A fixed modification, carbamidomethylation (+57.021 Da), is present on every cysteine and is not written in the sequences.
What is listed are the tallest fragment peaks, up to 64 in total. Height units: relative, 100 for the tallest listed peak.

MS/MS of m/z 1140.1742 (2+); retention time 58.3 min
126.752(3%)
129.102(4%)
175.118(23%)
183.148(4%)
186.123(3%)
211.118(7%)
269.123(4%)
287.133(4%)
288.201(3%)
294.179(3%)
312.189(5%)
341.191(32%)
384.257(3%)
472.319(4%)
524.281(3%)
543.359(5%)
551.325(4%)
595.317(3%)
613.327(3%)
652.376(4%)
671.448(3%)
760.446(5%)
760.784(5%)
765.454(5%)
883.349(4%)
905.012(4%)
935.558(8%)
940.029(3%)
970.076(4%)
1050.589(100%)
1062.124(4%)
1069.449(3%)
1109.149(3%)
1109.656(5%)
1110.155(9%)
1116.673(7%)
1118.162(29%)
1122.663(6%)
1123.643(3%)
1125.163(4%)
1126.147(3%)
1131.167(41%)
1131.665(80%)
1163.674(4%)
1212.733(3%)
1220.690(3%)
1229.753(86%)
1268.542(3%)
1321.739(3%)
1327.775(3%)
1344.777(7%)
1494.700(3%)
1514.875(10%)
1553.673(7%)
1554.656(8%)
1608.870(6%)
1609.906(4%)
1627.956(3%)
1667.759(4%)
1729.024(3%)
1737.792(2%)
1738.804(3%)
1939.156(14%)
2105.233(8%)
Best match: [+42.0106]-AARPITLGIDLGTTSVKAALLR
Confidence: 99%
Bond coverage: 15 of 21
Species: Homo sapiens
Precursor neutral mass: 2278.334 Da
Order not shown by the fragments: A1-R3, P4-I5, G8-I9, T14-V16
Identified fragments:
- 175.12: y(1)
- 288.20: y(2)
- 294.18: int. PIT-H2O
- 312.19: int. PIT
- 341.19: b(3)
- 384.26: y(3)-NH3
- 472.32: y(4)
- 543.36: y(5)
- 551.33: b(5)
- 652.38: b(6)
- 671.45: y(6)
- 765.45: b(7)
- 935.56: b(9)
- 940.03: b(19)++
- 970.08: y(19)++
- 1050.59: b(10)
- 1116.67: y(11)
- 1131.17: prec-H2O++
- 1131.67: prec-NH3++
- 1163.67: b(11)
- 1212.73: y(12)-NH3
- 1220.69: b(12)
- 1229.75: y(12)
- 1321.74: b(13)
- 1344.78: y(13)
- 1514.88: y(15)
- 1608.87: b(16)
- 1627.96: y(16)
- 1729.02: y(17)
- 1939.16: y(19)
- 2105.23: b(21)

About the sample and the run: Derived from Homo sapiens. Peptides were generated by digestion with trypsin. Frag. method: HCD.